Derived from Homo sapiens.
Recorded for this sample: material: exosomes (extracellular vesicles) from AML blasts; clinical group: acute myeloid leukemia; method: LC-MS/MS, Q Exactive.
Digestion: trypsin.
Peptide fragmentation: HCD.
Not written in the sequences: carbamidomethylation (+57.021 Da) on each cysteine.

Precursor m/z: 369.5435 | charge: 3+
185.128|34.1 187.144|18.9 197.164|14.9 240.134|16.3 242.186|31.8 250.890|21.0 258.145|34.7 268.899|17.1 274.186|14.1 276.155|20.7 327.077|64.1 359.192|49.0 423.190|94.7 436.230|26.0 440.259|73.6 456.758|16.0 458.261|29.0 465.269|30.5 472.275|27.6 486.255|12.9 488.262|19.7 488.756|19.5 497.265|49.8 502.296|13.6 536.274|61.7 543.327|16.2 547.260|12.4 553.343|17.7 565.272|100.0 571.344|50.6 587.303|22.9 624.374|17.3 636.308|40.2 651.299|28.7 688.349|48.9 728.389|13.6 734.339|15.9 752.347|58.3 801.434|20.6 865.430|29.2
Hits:
1. IKITDLM(ox)EK - 99%
Mods: oxidation on M7; Elemental formula: C48H87N11O16S; Precursor mass error: +3.0 ppm; Cleavages seen: 7 of 8; Measured neutral mass: 1105.609 Da; Residues whose order the peaks leave open: E8-K9
Fragment annotation: b2 242.19 | y2-H2O 258.15 | y2 276.16 | y3-CH4SO 359.19 | y3 423.19 | int(KITD) 458.26 | y8-CH4SO++ 465.27 | y4-CH4SO 472.28 | y8-H2O++ 488.26 | y8-NH3++ 488.76 | y8++ 497.27 | y4 536.27 | b5 571.34 | y5-CH4SO 587.30 | y5 651.30 | y6-CH4SO 688.35 | y6-H2O 734.34 | y6 752.35 | y7-CH4SO 801.43 | y7 865.43